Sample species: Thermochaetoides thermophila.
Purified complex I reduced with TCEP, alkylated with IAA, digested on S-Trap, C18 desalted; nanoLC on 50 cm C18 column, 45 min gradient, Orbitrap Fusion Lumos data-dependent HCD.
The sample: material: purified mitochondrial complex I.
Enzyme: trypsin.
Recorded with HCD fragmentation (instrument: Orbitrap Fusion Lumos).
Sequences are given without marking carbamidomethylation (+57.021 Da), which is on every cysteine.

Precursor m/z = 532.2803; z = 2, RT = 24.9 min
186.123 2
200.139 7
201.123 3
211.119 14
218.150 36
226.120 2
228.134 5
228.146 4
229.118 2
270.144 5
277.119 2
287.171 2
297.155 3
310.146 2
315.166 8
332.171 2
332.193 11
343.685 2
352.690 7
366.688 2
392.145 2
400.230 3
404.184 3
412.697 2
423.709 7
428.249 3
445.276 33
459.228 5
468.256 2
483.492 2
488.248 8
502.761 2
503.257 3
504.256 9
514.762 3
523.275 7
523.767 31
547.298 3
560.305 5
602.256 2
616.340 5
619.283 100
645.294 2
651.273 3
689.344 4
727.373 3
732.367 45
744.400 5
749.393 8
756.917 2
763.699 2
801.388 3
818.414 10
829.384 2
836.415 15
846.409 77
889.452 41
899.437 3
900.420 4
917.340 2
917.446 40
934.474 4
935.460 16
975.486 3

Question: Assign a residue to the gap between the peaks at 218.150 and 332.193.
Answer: Observed difference: 114.043. Matching residue: asparagine (N). Residue mass: 114.043.

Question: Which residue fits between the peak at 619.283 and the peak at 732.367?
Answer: For a gap of 113.084, the match is leucine or isoleucine (L/I), with residue mass 113.084.

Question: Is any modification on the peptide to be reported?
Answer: Negative.

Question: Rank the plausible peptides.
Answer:
1. ARFEDLNAK (very high)

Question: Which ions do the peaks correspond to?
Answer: {"b5": 619.283, "b7": 846.409, "b6": 732.367, "a8": 889.452, "b8": 917.446, "y2": 218.150, "y4": 445.276, "parent-NH3²⁺": 523.767, "y7": 836.415, "b2-NH3": 211.119, "y3": 332.193, "a7": 818.414, "b4": 504.256, "y8-NH3²⁺": 488.248, "y3-NH3": 315.166, "y2-H2O": 200.139, "parent-H2O²⁺": 523.275, "b7²⁺": 423.709, "y5": 560.305, "int LN": 228.134, "b8²⁺": 459.228, "b2": 228.146, "b8-NH3": 900.420, "y6": 689.344, "y2-NH3": 201.123, "y4-NH3": 428.249, "y8-NH3": 975.486, "b8-H2O": 899.437, "b7-NH3": 829.384, "b5-NH3": 602.256, "b6²⁺": 366.688, "b5²⁺": 310.146, "int FE": 277.119, "int FED": 392.145, "int DL": 229.118}

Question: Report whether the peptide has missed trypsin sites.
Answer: The peptide has 1, after R2.

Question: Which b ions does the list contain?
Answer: b2, b4, b5, b6, b7 and b8.

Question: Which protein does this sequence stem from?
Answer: Ribosome-associated molecular chaperone SSB1 (SSB1, G0SCU5, Chaetomium thermophilum), residues 304 to 312.